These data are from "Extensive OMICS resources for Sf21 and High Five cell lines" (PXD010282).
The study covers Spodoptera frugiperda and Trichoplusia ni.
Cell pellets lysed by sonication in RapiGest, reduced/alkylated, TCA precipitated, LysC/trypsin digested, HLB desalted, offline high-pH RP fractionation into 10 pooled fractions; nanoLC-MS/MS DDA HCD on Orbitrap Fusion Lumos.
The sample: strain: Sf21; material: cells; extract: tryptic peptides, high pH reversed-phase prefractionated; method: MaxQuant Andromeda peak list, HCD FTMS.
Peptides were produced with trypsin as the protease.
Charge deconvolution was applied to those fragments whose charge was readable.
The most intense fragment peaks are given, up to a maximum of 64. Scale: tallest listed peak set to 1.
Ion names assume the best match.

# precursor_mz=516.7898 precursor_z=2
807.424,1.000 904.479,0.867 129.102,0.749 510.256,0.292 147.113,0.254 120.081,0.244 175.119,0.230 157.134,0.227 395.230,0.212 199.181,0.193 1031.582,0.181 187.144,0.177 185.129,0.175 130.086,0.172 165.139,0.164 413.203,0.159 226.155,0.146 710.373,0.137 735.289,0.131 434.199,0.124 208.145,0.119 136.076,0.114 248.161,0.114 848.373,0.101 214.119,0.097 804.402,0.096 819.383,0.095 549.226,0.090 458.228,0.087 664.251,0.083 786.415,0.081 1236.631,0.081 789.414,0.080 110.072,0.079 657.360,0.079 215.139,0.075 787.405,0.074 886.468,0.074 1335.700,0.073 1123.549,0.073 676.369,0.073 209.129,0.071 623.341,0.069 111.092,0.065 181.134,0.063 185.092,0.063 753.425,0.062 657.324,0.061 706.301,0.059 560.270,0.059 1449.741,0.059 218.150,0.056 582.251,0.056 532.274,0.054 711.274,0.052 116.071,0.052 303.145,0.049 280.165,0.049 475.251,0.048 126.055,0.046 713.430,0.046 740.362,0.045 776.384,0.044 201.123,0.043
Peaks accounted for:
147.113  y1 +K
248.161  y2 +T
395.230  y3 +F
510.256  y4 +D
623.341  y5 +I
710.373  y6 +S
807.424  y7 +P
904.479  y8 +P
226.155  b2 +KP
886.468  b8
129.102  y1-18
130.086  y1-17
789.414  y7-18
208.145  b2-18
209.129  b2-17
185.092  internal PS
201.123  internal SI
413.203  internal PSID
560.270  internal PSIDF
657.324  internal PPSIDF
120.081  immonium F
Top hit: KPPSIDFTK
Conf.: 0.99
Next best: none in contention
Modified residues: none
Chemical formula: C48H77N11O14
Theoretical neutral mass: 1031.5651 Da
Precursor error: -0.1 ppm
Share of listed intensity explained: 56%
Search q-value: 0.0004
Precursor neutral mass: 1031.565 Da